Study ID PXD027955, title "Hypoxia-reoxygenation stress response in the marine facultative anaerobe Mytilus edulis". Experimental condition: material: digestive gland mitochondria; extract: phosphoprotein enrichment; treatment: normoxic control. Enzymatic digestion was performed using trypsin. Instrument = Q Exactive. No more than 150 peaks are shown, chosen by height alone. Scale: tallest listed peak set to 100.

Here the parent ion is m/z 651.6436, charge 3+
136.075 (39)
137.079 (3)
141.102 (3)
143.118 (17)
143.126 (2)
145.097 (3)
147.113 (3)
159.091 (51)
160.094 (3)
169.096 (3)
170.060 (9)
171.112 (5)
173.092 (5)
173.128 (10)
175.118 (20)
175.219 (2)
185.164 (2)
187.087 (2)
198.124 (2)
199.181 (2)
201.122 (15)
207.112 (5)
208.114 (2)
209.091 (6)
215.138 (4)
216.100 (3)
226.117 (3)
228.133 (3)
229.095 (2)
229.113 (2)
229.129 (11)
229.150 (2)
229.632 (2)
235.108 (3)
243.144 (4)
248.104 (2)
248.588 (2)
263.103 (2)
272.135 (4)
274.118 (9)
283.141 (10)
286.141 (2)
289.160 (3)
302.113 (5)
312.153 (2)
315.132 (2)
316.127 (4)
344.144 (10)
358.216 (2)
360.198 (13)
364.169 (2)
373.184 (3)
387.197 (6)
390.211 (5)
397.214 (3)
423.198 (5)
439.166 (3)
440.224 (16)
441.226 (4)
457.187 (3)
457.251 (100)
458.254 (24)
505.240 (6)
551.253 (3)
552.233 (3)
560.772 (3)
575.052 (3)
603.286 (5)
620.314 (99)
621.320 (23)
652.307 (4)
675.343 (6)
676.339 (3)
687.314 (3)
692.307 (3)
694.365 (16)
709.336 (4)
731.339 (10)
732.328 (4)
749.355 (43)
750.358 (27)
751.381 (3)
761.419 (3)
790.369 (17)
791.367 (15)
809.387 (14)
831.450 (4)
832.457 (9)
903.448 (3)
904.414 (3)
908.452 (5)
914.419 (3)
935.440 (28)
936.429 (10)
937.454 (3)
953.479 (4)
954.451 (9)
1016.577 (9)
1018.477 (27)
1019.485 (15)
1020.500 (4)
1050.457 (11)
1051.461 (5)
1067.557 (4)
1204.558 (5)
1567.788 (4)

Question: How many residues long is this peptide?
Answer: A total of 16 residues.

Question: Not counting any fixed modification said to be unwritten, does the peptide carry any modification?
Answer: The answer is no.

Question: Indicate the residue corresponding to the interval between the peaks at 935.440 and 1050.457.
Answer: The separation is 115.017, consistent with aspartate (D) at residue mass 115.027.

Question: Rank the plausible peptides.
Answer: NKFDGLDLDWEYPANR, 0.99

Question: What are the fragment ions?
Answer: {"175.118": "y1+ +R", "289.160": "y2+ +N", "360.198": "y3+ +A", "457.251": "y4+ +P", "229.129": "y4++", "620.314": "y5+ +Y", "749.355": "y6+ +E", "935.440": "y7+ +W", "1050.457": "y8+ +D", "243.144": "b2+ +NK", "390.211": "b3+ +F", "505.240": "b4+ +D", "675.343": "b6+ +GL", "790.369": "b7+ +D", "903.448": "b8+ +L", "1018.477": "b9+ +D", "1204.558": "b10+ +W", "272.135": "y2-NH3+", "440.224": "y4-NH3+", "603.286": "y5-NH3+", "731.339": "y6-H2O+", "732.328": "y6-NH3+", "226.117": "b2-NH3+", "373.184": "b3-NH3+", "141.102": "internal PA-CO", "143.118": "internal GL-CO", "169.096": "internal PA", "171.112": "internal GL", "235.108": "internal FD-CO", "263.103": "internal FD", "274.118": "internal DW-CO", "283.141": "internal PAN", "286.141": "internal DGL", "302.113": "internal DW", "316.127": "internal WE", "344.144": "internal DLD", "136.075": "imm. Y", "159.091": "imm. W", "137.079": "imm. Y isotope", "160.094": "imm. W isotope", "229.632": "y4++ isotope", "441.226": "y4-NH3+ isotope", "458.254": "y4+ isotope", "621.320": "y5+ isotope", "750.358": "y6+ isotope", "791.367": "b7+ isotope", "1019.485": "b9+ isotope", "1051.461": "y8+ isotope"}